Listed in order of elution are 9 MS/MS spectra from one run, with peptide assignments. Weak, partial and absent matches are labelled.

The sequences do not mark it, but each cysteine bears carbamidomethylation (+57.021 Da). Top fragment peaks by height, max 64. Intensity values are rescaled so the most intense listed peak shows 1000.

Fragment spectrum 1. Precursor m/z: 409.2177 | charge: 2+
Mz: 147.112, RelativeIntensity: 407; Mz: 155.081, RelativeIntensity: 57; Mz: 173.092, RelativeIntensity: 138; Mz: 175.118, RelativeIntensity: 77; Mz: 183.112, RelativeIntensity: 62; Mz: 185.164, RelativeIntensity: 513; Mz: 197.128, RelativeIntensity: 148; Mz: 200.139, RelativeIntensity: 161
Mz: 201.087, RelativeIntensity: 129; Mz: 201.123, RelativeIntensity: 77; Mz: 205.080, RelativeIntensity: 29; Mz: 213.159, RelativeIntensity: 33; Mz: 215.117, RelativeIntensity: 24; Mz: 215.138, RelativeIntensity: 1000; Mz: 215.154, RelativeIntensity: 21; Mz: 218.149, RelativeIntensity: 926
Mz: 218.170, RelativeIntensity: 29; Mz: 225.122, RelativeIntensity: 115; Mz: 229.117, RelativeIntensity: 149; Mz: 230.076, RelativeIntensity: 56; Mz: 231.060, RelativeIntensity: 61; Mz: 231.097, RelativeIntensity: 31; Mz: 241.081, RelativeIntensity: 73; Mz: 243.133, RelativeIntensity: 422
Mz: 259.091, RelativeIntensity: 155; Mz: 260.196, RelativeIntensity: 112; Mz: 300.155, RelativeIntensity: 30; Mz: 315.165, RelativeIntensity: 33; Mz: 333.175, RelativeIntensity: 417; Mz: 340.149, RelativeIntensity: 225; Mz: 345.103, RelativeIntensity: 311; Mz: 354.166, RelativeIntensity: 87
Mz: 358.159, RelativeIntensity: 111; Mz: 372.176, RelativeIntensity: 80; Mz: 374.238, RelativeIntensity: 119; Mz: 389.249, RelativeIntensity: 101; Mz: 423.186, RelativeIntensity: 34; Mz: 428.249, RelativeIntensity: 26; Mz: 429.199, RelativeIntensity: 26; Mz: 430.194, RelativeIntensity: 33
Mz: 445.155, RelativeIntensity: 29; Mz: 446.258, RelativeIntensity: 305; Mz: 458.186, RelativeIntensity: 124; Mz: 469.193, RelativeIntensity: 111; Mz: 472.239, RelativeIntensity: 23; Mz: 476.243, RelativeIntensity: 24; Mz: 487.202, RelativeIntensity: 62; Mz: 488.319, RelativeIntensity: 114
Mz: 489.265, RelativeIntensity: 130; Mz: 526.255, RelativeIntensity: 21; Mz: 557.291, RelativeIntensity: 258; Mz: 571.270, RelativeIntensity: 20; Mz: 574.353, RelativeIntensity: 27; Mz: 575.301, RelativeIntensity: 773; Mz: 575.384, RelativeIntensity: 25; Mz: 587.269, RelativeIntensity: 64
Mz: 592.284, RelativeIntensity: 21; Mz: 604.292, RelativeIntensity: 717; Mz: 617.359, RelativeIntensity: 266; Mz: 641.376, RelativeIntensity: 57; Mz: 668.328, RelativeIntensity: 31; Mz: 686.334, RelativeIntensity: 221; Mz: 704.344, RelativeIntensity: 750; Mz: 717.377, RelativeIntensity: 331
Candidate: LEELDAK [99%]
Intensity explained: 62% | Backbone bonds with an ion: 6 of 6 | From protein: Glutamine--fructose-6-phosphate aminotransferase [isomerizing] (glmS, A0A1Z3N4T2) | Taxon: Bdellovibrio bacteriovorus
Labelled peaks:
- 147.112: y1
- 200.139: y2-H2O
- 201.123: y2-NH3
- 215.117: y4-NH3²⁺
- 215.138: a2
- 218.149: y2
- 225.122: b2-H2O
- 229.117: int(LD)
- 231.097: int(EE-CO)
- 241.081: int(EE-H2O)
- 243.133: b2
- 259.091: int(EE)
- 300.155: int(LDA)
- 315.165: y3-H2O
- 333.175: y3
- 340.149: int(ELD-H2O)
- 354.166: b3-H2O
- 358.159: int(ELD)
- 372.176: b3
- 428.249: y4-H2O
- 429.199: int(ELDA)
- 446.258: y4
- 487.202: int(EELD)
- 557.291: y5-H2O
- 575.301: y5
- 686.334: y6-H2O
- 704.344: y6

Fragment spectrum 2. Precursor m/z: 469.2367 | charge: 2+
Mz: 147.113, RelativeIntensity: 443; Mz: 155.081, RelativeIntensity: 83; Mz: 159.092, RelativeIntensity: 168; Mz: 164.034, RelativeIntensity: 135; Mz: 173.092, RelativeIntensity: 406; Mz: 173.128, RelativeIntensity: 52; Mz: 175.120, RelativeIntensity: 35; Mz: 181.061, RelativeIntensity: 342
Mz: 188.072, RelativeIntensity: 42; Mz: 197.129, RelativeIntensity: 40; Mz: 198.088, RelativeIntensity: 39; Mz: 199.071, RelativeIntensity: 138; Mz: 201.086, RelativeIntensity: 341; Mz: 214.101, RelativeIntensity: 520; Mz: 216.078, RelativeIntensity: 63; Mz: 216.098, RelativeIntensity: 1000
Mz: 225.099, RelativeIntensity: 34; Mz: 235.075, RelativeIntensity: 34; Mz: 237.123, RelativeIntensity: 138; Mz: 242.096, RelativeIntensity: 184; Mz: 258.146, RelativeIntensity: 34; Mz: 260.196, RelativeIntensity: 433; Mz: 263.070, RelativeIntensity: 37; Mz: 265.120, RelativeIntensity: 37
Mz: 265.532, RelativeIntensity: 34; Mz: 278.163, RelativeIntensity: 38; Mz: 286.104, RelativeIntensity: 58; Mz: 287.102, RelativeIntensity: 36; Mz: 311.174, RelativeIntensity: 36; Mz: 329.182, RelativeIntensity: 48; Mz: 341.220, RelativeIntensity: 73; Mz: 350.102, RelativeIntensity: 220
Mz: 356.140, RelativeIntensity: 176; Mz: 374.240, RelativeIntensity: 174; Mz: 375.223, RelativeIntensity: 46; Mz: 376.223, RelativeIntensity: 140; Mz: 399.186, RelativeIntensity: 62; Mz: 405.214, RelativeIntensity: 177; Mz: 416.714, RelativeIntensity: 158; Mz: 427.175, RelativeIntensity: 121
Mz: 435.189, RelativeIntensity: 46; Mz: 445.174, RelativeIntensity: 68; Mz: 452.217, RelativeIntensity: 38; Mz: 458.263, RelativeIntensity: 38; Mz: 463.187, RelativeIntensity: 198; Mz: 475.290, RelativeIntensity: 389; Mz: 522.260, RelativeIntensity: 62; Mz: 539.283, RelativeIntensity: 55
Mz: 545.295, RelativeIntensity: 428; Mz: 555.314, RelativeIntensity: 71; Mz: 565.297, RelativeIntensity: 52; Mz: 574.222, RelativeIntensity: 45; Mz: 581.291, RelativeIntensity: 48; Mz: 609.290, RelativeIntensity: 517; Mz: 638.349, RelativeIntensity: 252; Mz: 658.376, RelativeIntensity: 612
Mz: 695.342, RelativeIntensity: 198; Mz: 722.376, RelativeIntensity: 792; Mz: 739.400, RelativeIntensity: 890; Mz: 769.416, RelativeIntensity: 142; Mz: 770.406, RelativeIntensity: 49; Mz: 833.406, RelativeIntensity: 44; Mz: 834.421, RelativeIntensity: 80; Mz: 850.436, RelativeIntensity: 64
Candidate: SQLSM(ox)DLK [99%]
Intensity explained: 47% | Backbone bonds with an ion: 7 of 7 | From protein: Glutathione S-transferase (B9G79_03200, A0A1Z3N597) | Taxon: Bdellovibrio bacteriovorus
Labelled peaks:
- 147.113: y1
- 198.088: b2-H2O
- 199.071: b2-NH3
- 216.098: b2
- 260.196: y2
- 311.174: b3-H2O
- 329.182: b3
- 350.102: int(SM(ox)D)
- 375.223: y3
- 399.186: b4-NH3
- 416.714: y7-H2O²⁺
- 458.263: y4-CH4SO
- 463.187: int(LSM(ox)D)
- 522.260: y4
- 545.295: y5-CH4SO
- 609.290: y5
- 658.376: y6-CH4SO
- 722.376: y6
- 833.406: y7-NH3
- 850.436: y7

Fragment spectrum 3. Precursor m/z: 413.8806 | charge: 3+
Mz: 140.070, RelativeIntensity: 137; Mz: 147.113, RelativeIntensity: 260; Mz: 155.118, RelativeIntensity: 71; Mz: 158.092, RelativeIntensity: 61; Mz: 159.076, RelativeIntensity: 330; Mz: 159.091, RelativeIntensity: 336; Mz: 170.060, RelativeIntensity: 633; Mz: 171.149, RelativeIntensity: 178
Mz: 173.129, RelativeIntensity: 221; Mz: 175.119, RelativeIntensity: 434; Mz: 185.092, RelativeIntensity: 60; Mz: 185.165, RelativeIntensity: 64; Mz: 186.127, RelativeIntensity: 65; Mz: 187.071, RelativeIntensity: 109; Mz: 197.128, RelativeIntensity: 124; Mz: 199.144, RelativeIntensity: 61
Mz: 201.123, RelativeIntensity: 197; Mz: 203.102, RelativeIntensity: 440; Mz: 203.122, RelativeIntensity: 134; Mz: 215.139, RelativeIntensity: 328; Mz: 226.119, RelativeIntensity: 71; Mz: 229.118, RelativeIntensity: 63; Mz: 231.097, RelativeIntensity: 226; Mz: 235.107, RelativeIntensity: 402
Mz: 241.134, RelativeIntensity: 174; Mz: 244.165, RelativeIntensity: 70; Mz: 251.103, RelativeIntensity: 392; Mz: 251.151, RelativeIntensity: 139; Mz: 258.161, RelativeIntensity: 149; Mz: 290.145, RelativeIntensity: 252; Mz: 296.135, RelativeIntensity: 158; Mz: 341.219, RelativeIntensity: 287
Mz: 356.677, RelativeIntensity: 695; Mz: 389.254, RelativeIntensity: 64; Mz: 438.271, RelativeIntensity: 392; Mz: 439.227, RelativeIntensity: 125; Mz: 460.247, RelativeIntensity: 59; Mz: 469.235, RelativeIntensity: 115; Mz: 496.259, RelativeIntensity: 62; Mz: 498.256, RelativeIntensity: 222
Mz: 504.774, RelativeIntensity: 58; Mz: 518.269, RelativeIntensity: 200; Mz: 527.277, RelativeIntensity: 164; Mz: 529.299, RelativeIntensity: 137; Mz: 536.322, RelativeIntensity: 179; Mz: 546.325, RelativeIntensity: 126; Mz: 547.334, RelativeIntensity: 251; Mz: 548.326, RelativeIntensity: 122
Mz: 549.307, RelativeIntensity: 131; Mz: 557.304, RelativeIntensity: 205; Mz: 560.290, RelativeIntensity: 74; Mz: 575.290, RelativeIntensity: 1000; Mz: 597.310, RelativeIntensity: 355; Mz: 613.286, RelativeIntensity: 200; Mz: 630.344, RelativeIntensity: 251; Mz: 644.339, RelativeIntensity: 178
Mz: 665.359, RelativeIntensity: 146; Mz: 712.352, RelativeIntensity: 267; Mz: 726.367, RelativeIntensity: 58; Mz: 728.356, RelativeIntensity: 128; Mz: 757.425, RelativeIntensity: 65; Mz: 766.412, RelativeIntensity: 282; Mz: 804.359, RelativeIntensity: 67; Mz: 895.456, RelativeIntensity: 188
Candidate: WVEIHGGGSAAR [90%]
Intensity explained: 25% | Backbone bonds with an ion: 5 of 11 | From protein: Hydrolase (B9G79_02085, A0A1Z3ND29) | Taxon: Bdellovibrio bacteriovorus
Labelled peaks:
- 158.092: y1-NH3
- 159.091: imm(W)
- 175.119: y1
- 258.161: a2
- 356.677: y8²⁺
- 518.269: y6
- 527.277: y11²⁺
- 575.290: y7
- 712.352: y8

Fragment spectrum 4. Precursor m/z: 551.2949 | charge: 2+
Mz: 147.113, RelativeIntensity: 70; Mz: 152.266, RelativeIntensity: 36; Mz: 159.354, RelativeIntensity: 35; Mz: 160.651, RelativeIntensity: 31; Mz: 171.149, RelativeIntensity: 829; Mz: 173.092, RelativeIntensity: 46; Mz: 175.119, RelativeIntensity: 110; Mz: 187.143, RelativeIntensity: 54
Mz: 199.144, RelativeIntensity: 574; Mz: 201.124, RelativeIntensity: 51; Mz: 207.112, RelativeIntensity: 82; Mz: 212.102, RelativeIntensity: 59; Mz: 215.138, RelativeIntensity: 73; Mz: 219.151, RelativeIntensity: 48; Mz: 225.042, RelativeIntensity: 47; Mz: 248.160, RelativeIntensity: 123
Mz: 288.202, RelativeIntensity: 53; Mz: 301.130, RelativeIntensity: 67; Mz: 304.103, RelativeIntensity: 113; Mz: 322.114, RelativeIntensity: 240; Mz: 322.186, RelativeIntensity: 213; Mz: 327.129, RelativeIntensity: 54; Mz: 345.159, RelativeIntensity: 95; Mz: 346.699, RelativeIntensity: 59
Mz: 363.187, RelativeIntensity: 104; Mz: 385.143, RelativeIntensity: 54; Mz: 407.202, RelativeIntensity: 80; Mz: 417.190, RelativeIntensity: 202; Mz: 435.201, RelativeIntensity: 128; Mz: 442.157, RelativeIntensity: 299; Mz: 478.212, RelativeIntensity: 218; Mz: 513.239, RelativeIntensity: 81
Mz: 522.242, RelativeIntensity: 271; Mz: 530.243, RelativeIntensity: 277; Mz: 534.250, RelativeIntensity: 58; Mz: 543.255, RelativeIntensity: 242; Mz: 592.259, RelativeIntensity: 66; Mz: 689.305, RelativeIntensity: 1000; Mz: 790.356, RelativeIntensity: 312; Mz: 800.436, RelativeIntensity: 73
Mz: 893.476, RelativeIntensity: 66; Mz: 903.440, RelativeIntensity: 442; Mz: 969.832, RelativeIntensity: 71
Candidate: VVLTPNDDTK [99%]
Intensity explained: 61% | Backbone bonds with an ion: 8 of 9 | From protein: Large ribosomal subunit protein uL6 (rplF, Q6MJ27) | Taxon: Bdellovibrio bacteriovorus
Labelled peaks:
- 147.113: y1
- 171.149: a2
- 187.143: int(LT-CO)
- 199.144: b2
- 212.102: int(PN)
- 215.138: int(LT)
- 248.160: y2
- 327.129: int(PND)
- 345.159: y6²⁺
- 363.187: y3
- 442.157: int(PNDD)
- 478.212: y4
- 592.259: y5
- 689.305: y6
- 790.356: y7
- 903.440: y8

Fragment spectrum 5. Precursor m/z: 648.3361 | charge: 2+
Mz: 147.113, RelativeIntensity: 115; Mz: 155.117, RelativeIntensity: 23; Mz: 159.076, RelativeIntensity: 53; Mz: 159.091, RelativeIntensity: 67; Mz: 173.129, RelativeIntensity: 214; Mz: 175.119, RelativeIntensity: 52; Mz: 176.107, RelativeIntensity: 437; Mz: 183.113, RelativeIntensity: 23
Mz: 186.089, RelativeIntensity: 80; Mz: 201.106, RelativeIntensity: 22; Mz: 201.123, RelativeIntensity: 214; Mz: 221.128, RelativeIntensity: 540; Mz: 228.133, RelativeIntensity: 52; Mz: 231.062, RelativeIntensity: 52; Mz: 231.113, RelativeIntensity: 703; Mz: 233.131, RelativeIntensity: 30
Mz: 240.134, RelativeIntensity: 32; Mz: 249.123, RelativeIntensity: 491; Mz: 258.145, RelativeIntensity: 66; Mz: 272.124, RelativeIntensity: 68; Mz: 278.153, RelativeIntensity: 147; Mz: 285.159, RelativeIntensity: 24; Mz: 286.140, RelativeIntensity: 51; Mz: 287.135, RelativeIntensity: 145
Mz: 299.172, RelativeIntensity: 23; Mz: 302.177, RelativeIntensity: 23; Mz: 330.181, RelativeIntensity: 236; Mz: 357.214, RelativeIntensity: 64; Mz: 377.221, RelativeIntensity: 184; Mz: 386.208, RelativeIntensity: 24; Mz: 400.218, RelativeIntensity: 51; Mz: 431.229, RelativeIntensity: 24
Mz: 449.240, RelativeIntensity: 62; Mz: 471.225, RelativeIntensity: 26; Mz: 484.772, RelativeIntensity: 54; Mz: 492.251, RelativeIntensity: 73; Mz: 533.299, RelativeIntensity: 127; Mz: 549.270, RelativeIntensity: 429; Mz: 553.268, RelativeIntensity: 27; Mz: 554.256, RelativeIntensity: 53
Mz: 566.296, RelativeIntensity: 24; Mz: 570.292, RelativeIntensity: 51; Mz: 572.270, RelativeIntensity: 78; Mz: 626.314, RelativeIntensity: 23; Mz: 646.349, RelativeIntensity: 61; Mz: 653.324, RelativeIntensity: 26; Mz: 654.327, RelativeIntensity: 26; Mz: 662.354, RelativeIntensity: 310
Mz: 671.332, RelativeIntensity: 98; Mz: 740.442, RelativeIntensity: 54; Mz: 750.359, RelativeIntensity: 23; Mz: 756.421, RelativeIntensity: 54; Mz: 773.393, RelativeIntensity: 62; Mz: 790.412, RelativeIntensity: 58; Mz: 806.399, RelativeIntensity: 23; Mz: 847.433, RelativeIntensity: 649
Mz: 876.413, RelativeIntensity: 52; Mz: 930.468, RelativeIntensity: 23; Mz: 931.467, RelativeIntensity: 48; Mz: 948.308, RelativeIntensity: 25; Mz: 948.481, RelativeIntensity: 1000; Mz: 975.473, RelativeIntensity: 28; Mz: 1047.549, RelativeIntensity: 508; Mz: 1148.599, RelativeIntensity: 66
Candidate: FTVTGQLGDVMK [99%]
Intensity explained: 78% | Backbone bonds with an ion: 11 of 11 | From protein: Lon protease (lon, A0A161PEK6) | Taxon: Bdellovibrio bacteriovorus
Labelled peaks:
- 147.113: y1
- 159.076: int(TG)
- 173.129: int(TV-CO)
- 183.113: int(TV-H2O)
- 186.089: int(GQ)
- 201.123: int(TV)
- 221.128: a2
- 231.113: b2-H2O
- 240.134: int(VTG-H2O)
- 249.123: b2
- 258.145: int(VTG)
- 272.124: int(GDV)
- 278.153: y2
- 286.140: int(LGD)
- 287.135: int(TGQ)
- 299.172: int(GQL)
- 330.181: b3-H2O
- 377.221: y3
- 400.218: int(TGQL)
- 431.229: b4-H2O
- 449.240: b4
- 492.251: y4
- 549.270: y5
- 662.354: y6
- 773.393: y7-NH3
- 790.412: y7
- 847.433: y8
- 930.468: y9-H2O
- 948.481: y9
- 1047.549: y10
- 1148.599: y11

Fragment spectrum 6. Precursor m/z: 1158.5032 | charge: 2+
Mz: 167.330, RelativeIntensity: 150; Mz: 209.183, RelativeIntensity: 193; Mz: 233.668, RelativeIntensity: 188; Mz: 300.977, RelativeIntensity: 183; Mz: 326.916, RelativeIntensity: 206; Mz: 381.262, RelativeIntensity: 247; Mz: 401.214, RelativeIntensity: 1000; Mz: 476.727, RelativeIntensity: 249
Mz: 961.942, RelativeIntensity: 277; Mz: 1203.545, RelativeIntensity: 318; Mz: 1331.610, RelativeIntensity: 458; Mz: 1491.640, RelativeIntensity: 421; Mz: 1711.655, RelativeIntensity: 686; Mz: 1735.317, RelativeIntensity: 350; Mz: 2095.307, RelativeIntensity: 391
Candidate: IEGGTFGYCEETEEAIEPER [60%]
Labelled peaks:
- 401.214: y3
- 1331.610: y11
- 1491.640: y12

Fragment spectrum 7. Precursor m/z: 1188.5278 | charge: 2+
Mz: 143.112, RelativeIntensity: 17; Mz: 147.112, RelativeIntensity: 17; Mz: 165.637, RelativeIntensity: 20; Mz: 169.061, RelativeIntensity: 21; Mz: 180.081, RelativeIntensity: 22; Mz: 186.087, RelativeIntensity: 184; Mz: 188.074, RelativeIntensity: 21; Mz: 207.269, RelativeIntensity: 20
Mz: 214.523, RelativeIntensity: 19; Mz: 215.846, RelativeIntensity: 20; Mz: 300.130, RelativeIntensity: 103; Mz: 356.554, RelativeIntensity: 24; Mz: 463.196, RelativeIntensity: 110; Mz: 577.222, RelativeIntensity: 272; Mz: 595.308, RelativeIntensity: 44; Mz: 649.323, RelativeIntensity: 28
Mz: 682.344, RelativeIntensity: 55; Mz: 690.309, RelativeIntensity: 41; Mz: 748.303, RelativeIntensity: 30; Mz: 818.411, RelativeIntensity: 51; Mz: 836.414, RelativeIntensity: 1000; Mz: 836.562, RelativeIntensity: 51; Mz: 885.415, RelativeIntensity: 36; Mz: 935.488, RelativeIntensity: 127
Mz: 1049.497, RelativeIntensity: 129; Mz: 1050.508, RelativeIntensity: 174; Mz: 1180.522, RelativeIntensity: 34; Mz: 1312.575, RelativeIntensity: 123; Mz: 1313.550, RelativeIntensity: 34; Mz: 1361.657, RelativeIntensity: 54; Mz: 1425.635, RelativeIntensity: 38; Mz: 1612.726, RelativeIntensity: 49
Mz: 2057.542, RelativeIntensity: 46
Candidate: NANYSNTWIDM(ox)DVPGSGYDLK [99%]
Intensity explained: 79% | Backbone bonds with an ion: 10 of 20
Labelled peaks:
- 147.112: y1
- 169.061: b2-NH3
- 186.087: b2
- 300.130: b3
- 463.196: b4
- 577.222: int(PGSGYD)
- 595.308: y5
- 682.344: y6
- 818.411: y8-H2O
- 836.414: y8
- 935.488: y9
- 1050.508: y10
- 1180.522: y11-NH3
- 1312.575: y12
- 1361.657: y13-CH4SO

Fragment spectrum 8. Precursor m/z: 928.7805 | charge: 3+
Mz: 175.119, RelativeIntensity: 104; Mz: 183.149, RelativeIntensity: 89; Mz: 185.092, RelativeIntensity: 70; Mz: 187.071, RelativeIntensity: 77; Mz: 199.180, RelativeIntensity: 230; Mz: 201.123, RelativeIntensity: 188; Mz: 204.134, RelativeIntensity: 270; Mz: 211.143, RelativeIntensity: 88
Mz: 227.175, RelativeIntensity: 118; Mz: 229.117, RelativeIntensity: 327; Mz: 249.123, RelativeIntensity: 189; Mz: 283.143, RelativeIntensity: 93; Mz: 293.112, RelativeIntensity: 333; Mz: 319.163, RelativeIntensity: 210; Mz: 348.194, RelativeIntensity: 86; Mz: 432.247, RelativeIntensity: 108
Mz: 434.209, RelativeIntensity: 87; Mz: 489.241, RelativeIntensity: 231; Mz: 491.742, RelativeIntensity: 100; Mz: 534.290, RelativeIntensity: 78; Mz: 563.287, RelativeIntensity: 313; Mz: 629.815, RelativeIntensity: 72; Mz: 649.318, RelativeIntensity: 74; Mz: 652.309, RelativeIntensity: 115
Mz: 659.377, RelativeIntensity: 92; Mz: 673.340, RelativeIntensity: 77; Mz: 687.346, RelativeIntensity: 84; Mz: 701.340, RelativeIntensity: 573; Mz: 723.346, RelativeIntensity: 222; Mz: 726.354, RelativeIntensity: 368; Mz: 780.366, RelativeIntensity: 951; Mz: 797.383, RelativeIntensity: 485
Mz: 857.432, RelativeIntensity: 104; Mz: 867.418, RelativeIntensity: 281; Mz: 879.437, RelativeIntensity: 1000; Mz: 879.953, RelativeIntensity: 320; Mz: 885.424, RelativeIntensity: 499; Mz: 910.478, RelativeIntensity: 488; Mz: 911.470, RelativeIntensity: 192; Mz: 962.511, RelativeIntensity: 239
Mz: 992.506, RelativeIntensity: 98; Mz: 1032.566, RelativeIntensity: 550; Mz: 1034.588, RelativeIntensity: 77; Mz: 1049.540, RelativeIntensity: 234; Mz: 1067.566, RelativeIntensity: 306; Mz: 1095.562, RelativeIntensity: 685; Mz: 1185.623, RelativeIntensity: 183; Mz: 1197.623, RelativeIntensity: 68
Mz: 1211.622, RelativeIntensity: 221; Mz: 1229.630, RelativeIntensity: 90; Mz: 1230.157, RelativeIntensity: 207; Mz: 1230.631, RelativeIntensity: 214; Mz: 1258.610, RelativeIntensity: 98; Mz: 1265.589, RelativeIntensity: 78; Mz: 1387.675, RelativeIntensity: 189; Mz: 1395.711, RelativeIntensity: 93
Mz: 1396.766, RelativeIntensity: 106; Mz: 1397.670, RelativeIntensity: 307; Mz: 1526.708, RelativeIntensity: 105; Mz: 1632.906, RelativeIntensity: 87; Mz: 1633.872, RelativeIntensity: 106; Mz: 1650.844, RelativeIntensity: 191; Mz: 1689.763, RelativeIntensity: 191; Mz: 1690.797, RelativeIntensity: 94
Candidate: VMRGEGAPSPIYEGEDSVIAYMLDGK [99%]
Intensity explained: 59% | Backbone bonds with an ion: 13 of 25
Labelled peaks:
- 183.149: int(PI-CO)
- 185.092: int(PS)
- 187.071: int(GE)
- 201.123: int(LD-CO)
- 204.134: y2
- 211.143: int(PI)
- 229.117: int(LD)
- 293.112: int(YE)
- 319.163: y3
- 348.194: int(IAY)
- 432.247: y4
- 434.209: b9-H2O²⁺
- 491.742: b10²⁺
- 563.287: y5
- 629.815: b12²⁺
- 673.340: a7
- 701.340: b7
- 726.354: y6
- 780.366: y7-NH3
- 797.383: y7
- 857.432: a9
- 867.418: b9-H2O
- 885.424: b9
- 910.478: y8
- 992.506: y9-NH3
- 1067.566: a11
- 1095.562: b11
- 1230.631: a12
- 1258.610: b12
- 1387.675: b13
- 1397.670: y13
- 1526.708: y14
- 1689.763: y15

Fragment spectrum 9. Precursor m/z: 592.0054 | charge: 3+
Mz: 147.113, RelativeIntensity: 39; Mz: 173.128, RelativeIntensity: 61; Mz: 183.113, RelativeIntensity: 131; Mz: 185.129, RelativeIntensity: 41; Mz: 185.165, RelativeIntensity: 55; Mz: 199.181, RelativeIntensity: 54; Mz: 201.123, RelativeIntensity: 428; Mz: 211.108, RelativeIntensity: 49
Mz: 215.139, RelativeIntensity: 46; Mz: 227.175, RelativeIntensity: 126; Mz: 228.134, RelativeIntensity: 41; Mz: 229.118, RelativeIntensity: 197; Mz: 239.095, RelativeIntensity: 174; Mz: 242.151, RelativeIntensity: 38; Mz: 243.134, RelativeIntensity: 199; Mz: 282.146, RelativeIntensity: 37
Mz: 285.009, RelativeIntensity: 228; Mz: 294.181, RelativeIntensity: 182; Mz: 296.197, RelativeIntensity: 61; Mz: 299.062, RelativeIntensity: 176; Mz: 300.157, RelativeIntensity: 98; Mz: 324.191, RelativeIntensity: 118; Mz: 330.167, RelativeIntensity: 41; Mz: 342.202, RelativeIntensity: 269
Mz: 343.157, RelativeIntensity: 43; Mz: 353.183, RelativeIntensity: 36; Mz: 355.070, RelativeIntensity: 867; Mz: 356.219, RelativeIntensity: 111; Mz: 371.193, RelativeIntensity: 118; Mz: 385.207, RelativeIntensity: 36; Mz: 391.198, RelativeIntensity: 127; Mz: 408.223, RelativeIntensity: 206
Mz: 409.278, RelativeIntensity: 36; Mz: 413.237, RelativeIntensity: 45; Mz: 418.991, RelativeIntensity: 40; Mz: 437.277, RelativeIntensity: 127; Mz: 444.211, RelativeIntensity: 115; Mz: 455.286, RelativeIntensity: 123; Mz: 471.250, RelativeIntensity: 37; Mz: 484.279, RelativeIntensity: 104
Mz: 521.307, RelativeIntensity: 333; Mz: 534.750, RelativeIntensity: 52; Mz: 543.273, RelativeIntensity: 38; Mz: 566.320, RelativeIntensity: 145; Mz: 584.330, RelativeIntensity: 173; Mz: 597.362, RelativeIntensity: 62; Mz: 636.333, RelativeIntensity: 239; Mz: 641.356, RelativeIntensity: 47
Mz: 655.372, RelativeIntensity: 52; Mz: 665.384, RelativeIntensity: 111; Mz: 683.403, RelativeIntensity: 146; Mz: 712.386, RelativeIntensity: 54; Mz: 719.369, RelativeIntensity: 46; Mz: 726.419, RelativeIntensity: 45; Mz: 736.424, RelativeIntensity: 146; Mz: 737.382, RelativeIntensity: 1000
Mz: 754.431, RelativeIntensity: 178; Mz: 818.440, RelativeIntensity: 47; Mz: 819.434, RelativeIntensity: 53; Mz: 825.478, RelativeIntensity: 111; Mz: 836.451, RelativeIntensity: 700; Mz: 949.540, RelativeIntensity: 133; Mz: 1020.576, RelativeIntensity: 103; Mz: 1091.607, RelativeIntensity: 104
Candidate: EVIIEVAAIVTDLNFK [99%]
Intensity explained: 73% | Backbone bonds with an ion: 14 of 15
Labelled peaks:
- 147.113: y1
- 185.129: int(AI)
- 199.181: int(II-CO)
- 201.123: a2
- 211.108: b2-H2O
- 215.139: int(IE-CO)
- 227.175: int(II)
- 228.134: int(LN)
- 229.118: b2
- 242.151: int(VAA)
- 243.134: int(IE)
- 282.146: int(EVA-H2O)
- 294.181: y2
- 300.157: int(EVA)
- 324.191: b3-H2O
- 330.167: int(TDL)
- 342.202: b3
- 356.219: int(IIE)
- 371.193: int(EVAA)
- 391.198: y3-NH3
- 408.223: y3
- 413.237: int(IEVA)
- 437.277: b4-H2O
- 444.211: int(TDLN)
- 455.286: b4
- 521.307: y4
- 566.320: b5-H2O
- 584.330: b5
- 636.333: y5
- 665.384: b6-H2O
- 683.403: b6
- 719.369: y6-H2O
- 736.424: b7-H2O
- 737.382: y6
- 754.431: b7
- 818.440: y7-H2O
- 819.434: y7-NH3
- 825.478: b8
- 836.451: y7
- 949.540: y8
- 1020.576: y9
- 1091.607: y10

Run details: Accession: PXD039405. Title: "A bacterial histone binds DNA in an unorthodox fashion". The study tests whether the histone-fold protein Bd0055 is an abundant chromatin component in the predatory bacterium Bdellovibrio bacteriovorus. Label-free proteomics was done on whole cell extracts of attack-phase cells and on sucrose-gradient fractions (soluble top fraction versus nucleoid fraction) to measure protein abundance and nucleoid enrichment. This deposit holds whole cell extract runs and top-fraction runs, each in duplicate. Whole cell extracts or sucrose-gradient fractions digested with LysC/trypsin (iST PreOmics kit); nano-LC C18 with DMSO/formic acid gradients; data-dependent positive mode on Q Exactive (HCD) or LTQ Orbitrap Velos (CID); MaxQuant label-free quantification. Sample conditions: organism: Bdellovibrio bacteriovorus; material: cells; extract: whole cell extract; method: Q Exactive, HCD, 120 min gradient. The proteins underwent trypsin digestion. The data were collected using HCD fragmentation.